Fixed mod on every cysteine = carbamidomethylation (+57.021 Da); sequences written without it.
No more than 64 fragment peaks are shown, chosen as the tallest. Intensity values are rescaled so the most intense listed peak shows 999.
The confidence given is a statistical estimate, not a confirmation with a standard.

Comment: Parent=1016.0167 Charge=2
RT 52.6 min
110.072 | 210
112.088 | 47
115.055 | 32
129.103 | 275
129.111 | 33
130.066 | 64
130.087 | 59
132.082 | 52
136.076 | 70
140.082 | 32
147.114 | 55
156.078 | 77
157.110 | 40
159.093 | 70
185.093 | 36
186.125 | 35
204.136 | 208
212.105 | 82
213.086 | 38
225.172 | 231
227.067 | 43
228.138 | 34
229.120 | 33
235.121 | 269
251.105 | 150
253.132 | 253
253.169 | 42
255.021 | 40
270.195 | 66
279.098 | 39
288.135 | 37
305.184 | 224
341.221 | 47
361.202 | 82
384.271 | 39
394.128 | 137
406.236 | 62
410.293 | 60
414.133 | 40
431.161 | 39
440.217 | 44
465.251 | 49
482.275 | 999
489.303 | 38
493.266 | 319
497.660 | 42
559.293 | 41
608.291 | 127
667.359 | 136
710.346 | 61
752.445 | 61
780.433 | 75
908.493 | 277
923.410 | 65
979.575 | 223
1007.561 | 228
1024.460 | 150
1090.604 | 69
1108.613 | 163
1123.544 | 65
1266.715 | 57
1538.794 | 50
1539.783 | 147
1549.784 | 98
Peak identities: 147.11 is y1 +K, 204.14 is y2 +G, 305.18 is y3 +T, 406.24 is y4 +T, 493.27 is y5 +S, 608.29 is y6 +D, 923.41 is y8 +WE, 1024.46 is y9 +T, 1123.54 is y10 +V, 1549.78 is y14, 270.20 is b2 +RL, 482.28 is b4 +PD, 667.36 is b6 +GQ, 780.43 is b7 +L, 908.49 is b8 +Q, 1007.56 is b9 +V, 1108.61 is b10 +T, 1538.79 is b13 +WED, 129.10 is y1-H2O, 130.09 is y1-NH3, 186.13 is y2-H2O, 253.17 is b2-NH3, 465.25 is b4-NH3, 1090.60 is b10-H2O, 129.11 is a1, 752.45 is a7, 979.58 is a9, 228.14 is internal QV, 288.14 is internal TW, 341.22 is internal LQV, 431.16 is internal WED, 112.09 is R-NH3 immonium, 159.09 is W immonium
Match: RLPDGQLQVTWEDSTTGK, 99%
Mods: none | Elemental formula: C87H139N25O31 | Matched intensity: 63% | Cleavages seen: 13 of 17 | Taxon: Homo sapiens | Residues whose order the peaks leave open: R1-L2, P3-D4, G5-Q6, W11-E12

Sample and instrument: The sample under study is from Homo sapiens. Digestion protease: trypsin. How were the ions fragmented? By HCD.